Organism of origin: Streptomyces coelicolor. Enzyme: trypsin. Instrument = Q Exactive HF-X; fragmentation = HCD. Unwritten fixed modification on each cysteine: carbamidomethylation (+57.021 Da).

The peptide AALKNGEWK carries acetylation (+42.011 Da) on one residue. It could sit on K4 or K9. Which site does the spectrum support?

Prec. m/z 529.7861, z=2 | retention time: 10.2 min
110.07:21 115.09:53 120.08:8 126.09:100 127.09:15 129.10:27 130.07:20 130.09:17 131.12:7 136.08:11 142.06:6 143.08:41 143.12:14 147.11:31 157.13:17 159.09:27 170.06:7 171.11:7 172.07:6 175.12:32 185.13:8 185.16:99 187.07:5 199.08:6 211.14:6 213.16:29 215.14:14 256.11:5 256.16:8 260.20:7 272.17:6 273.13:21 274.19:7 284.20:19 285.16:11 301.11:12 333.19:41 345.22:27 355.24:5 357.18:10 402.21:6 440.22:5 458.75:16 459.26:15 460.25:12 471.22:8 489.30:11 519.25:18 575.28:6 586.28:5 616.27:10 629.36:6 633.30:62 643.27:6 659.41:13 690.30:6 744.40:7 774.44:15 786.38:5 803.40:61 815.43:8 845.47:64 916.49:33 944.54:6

The peptide is AALK(ac)NGEWK; the site is K4. Modification at K4 explains y1 at 147.11, y2 at 333.19 and y5 at 633.30; modification at K9 does not.

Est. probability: 99%
Peak labels:
a2: 115.09
immonium K(ac)-NH3: 126.09
y1-H2O: 129.10
y1-NH3: 130.09
b2: 143.08
immonium K(ac): 143.12
y1: 147.11
immonium W: 159.09
b3: 256.16
NGE internal: 301.11
y2: 333.19
ALK(ac) internal: 355.24
y6²⁺: 402.21
y7²⁺: 458.75
K(ac)NGE internal: 471.22
y4: 519.25
y5-NH3: 616.27
y5: 633.30
y6-NH3: 786.38
y6: 803.40
y7: 916.49